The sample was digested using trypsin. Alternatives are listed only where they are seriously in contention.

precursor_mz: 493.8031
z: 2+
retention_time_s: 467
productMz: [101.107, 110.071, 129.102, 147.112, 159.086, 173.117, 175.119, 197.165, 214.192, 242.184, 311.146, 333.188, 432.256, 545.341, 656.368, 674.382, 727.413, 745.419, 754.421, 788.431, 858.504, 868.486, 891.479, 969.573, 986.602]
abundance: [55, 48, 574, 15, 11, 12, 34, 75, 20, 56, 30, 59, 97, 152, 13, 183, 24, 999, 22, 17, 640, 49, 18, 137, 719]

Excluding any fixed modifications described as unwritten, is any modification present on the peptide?
No reportable modification.

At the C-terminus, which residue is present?
Arginine (R).

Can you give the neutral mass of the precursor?
A neutral mass of 985.592 Da follows from (m/z − 1.00728) × 2.

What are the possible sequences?
KLAELVGTR 0.99

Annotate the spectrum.
101.107: a1
175.119: y1
214.192: a2
242.184: b2
333.188: y3
432.256: y4
545.341: y5
656.368: y6-H2O
674.382: y6
727.413: y7-H2O
745.419: y7
858.504: y8
986.602: p

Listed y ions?
y1, y3, y4, y5, y6, y7 and y8.

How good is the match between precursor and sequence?
A theoretical m/z of 493.8033 puts the error at -0.4 ppm.